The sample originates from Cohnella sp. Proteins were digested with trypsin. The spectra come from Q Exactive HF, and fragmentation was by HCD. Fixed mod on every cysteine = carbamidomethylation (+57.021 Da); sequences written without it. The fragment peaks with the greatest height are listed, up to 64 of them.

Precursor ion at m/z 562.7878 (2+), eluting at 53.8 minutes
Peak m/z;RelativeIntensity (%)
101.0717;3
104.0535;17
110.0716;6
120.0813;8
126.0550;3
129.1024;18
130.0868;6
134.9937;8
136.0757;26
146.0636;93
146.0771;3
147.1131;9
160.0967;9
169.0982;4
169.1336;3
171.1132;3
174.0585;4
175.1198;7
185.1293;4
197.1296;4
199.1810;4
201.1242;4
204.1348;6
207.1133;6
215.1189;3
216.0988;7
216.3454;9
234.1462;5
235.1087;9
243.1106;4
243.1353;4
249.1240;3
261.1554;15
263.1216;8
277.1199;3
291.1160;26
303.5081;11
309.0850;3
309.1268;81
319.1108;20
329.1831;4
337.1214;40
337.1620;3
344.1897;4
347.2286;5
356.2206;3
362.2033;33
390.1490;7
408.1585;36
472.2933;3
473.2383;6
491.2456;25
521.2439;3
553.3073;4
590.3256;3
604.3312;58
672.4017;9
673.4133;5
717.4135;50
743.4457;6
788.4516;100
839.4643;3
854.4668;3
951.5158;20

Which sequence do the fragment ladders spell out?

The neutral mass calculated from the precursor m/z 562.7878 and charge 2+ is 1123.561 Da.

The y series is read from the C-terminus and starts from water plus a proton (19.018):
y1 147.1131: +128.0953 = K
y2 204.1348: +57.0217 = G
y3 261.1554: +57.0206 = G
y4 362.2033: +101.0479 = T
y5 491.2456: +129.0423 = E
y6 604.3312: +113.0856 = L/I
y7 717.4135: +113.0823 = L/I
y8 788.4516: +71.0381 = A
y9 951.5158: +163.0642 = Y
MH+ - last y ion: 173.05 = M with the terminal +42.01

Series: b; read from: N-terminus; start: a proton (1.007):
b1 174.0585: +173.0512 = M with the terminal +42.01
b2 337.1214: +163.0629 = Y
b3 408.1585: +71.0371 = A
b4 521.2439: +113.0854 = L/I

The sequence assigned to this spectrum is (ac)-MYAIIETGGK, and its computed mass is 1123.558 Da. The mass differences alone cannot distinguish L from I.

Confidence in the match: 99%
Fragment ions: 788.45 = y8; 146.06 = a1; 309.13 = a2; 604.33 = y6; 717.41 = y7; 337.12 = b2; 408.16 = b3; 362.20 = y4; 136.08 = Imm-Y; 491.25 = y5; 319.11 = b2-H2O; 951.52 = y9; 129.10 = y1-H2O; 104.05 = Imm-M; 261.16 = y3; 235.11 = int YA; 147.11 = y1; 216.10 = int TGG; 390.15 = b3-H2O; 473.24 = y5-H2O; 130.09 = y1-NH3; 207.11 = int YA-CO; 204.13 = y2; 174.06 = b1; 243.14 = int IE; 344.19 = y4-H2O; 185.13 = int AI; 521.24 = b4; 356.22 = int IIE